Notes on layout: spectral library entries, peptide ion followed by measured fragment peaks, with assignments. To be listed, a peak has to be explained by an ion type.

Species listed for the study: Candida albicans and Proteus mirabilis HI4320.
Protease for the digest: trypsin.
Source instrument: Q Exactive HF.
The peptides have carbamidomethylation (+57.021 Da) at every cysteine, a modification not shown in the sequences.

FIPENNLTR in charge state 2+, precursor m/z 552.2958
120.081 [1000] [F immonium] / 158.093 [68] [y_1-NH3] / 175.119 [310] [y_1] /
199.108 [243] [int PE-CO] / 227.102 [146] [int PE] / 228.133 [37] [int NL] /
233.165 [465] [a_2] / 259.142 [38] [y_2-NH3] / 261.158 [77] [b_2] /
276.166 [59] [y_2] / 455.187 [41] [int PENN] / 503.296 [61] [y_4] /
617.338 [403] [y_5] / 746.378 [338] [y_6] / 843.433 [595] [y_7]
Chance of being right: 0.99